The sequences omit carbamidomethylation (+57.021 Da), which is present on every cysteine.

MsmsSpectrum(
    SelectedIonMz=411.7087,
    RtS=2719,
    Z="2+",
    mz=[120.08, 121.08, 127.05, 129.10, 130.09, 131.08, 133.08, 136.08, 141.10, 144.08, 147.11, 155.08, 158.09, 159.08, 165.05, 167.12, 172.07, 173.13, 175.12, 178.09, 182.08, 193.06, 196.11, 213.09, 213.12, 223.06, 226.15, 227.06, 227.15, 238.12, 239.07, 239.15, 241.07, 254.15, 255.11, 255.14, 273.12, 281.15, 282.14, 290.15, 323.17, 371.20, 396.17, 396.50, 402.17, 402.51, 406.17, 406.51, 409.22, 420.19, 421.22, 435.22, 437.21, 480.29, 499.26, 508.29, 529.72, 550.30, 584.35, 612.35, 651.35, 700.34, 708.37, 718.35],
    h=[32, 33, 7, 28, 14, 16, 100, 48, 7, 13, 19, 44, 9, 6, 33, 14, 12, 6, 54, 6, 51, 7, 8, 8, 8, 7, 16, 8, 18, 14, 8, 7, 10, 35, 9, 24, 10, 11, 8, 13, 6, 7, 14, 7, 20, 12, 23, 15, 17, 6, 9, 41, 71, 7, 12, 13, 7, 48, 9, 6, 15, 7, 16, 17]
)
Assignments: y1+ +R (175.12) | y2+ +D (290.15) | y3+ +F (437.21) | y4+ +L (550.30) | y5+ +T (651.35) | y6+ +G (708.37) | b2+ +NG (172.07) | b3+ +T (273.12) | y1-NH3+ (158.09) | y3-NH3+ (420.19) | b3-H2O+ (255.11) | a2+ (144.08) | immonium F (120.08)
Assignment: NGTLFDR (prob. 99%)
PTMs: none; Formula: C35H55N11O12; Error: -0.4 ppm; Cleavages seen: 6 of 6; Precursor neutral mass: 821.403 Da; Order not fixed by the main ion series: none

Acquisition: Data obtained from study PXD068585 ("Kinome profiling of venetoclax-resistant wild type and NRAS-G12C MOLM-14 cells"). This sample is of Homo sapiens origin. Protease used: trypsin. These are HCD spectra acquired on Q Exactive HF.